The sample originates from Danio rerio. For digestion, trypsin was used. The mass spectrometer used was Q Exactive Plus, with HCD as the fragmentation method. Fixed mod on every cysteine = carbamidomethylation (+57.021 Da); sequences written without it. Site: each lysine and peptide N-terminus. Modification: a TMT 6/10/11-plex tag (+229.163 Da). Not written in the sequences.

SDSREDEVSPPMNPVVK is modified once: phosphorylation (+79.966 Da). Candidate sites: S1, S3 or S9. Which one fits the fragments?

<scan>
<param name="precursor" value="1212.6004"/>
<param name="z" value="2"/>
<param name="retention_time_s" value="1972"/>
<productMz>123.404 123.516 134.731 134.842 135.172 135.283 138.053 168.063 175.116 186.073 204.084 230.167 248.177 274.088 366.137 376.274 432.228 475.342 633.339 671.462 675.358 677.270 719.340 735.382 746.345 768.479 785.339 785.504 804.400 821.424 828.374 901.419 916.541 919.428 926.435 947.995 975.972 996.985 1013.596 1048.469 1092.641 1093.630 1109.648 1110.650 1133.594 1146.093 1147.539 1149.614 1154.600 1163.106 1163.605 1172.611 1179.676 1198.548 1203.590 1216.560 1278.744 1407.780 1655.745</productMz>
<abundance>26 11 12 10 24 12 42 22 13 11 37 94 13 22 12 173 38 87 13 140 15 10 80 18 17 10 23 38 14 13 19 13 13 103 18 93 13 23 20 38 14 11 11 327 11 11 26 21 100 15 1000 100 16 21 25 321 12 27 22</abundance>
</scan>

When tested against b6 at 919.428, b7 at 1048.469 and b8 at 1147.539, the placement at S9 holds and the placement at S3 does not. Ion(s) b2 at 432.228, b6 at 919.428 and b7 at 1048.469: match for S9, no match for S1. The peptide is SDSREDEVS(ph)PPMNPVVK; the site is S9.

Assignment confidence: high
Identified fragments:
y1	376.274
b2	432.228
y2	475.342
y4	671.462
b4	675.358
y5-NH3	768.479
y5	785.504
b5	804.400
b13-H3PO4++	828.374
b6-H2O	901.419
y6	916.541
b6	919.428
b15-H3PO4++	926.435
y15-H3PO4++	947.995
b16-H3PO4++	975.972
y15++	996.985
y7	1013.596
b7	1048.469
y8-NH3	1093.630
y8	1110.650
b8	1147.539
parent-H3PO4++	1163.605
y9-H3PO4	1179.676
parent-H2O++	1203.590
b9-H3PO4	1216.560
y10-H3PO4	1278.744
y11-H3PO4	1407.780
b13-H3PO4	1655.745